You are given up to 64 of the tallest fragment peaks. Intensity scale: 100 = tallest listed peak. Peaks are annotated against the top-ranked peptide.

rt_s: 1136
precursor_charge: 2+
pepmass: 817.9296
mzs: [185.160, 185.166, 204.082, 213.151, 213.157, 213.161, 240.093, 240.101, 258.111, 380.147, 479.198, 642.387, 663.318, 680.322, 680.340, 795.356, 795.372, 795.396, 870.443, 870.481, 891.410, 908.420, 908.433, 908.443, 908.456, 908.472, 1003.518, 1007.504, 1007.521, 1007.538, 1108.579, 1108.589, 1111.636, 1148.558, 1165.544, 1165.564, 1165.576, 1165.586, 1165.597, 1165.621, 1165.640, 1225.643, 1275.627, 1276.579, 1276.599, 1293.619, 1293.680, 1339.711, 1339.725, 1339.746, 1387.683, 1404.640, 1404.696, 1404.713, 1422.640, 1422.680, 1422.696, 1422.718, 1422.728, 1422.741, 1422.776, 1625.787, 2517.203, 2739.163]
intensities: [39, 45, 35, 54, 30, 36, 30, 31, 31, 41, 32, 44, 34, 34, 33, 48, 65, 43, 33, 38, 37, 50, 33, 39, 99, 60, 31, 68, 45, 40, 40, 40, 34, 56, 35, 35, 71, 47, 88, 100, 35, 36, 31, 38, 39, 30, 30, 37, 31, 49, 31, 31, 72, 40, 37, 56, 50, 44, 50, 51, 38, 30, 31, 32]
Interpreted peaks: 680.340 y5, 795.356 y6 +D, 908.443 y7 +L, 1007.521 y8 +V, 1108.579 y9 +T, 1165.586 y10 +G, 1293.619 y11 +Q, 1422.680 y12 +E, 213.161 b2 +IV, 1111.636 b10, 1339.725 b12 +ID, 663.318 y5-NH3, 891.410 y7-NH3, 1148.558 y10-NH3, 1275.627 y11-H2O, 1276.599 y11-NH3, 1404.696 y12-H2O, 185.166 a2
Call: IVEQGTVLDRIDYN - 99%
Mods: none
Elemental formula: C71H115N19O25
Error: +8.3 ppm
Matched intensity: 27%
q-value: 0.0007
Measured neutral mass: 1633.845 Da

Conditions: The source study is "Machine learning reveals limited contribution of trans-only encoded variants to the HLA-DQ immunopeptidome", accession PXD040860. organism=Homo sapiens. Sample details: run type: fraction series; strain: IHW09060; material: HLA-homozygous B lymphoblastoid cells; medium: RPMI with 15% fetal bovine serum and sodium pyruvate; extract: HLA-DQ-bound peptides (SPVL3 antibody affinity eluate); fraction: RP-HPLC fraction 21. No protease digestion was performed before the peptides were measured. The instrument in this experiment was TripleTOF 5600.